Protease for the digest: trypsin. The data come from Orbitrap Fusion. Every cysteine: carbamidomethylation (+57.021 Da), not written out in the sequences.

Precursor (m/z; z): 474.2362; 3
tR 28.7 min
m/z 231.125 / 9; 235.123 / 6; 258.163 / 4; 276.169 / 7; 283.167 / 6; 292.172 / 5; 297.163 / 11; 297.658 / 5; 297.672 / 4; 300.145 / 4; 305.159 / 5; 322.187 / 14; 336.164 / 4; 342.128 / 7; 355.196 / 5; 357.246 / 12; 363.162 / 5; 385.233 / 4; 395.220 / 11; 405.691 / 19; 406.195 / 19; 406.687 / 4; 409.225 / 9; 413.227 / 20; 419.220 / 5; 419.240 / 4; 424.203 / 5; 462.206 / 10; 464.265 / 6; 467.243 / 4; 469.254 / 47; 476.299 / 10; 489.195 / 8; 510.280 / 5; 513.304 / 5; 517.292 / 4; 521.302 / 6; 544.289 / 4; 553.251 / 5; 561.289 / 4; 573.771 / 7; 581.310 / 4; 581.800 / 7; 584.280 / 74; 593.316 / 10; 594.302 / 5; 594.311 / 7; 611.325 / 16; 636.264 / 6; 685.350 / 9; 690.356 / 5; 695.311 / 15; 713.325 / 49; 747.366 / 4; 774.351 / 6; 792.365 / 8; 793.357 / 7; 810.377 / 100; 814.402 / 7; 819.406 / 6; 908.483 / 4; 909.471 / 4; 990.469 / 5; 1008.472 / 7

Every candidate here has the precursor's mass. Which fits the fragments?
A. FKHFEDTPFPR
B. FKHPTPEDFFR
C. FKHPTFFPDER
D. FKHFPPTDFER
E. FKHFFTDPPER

Result: B, FKHPTPEDFFR.

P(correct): 99%
Fragment matches:
* 810.38 = y(6)
* 584.28 = y(4)
* 713.33 = y(5)
* 469.25 = y(3)
* 413.23 = b(3)
* 406.20 = y(6)²⁺+i
* 405.69 = y(6)²⁺
* 611.33 = b(5)
* 695.31 = y(5)-H2O
* 322.19 = y(2)
* 395.22 = b(3)-H2O
* 297.16 = b(5)-H2O²⁺
* 593.32 = b(5)-H2O
* 792.37 = y(6)-H2O
* 489.20 = PEDF internal
* 1008.47 = y(8)
* 793.36 = y(6)-NH3
* 276.17 = b(2)
* 342.13 = PED internal
* 819.41 = b(7)-H2O
* 636.26 = PEDFF internal
* 594.30 = b(5)-NH3
* 510.28 = b(4)
* 305.16 = y(2)-NH3
* 990.47 = y(8)-H2O
* 297.66 = b(5)-NH3²⁺
* 419.22 = b(7)²⁺
* 258.16 = b(2)-H2O
* 385.23 = a(3)
* 336.16 = HPT internal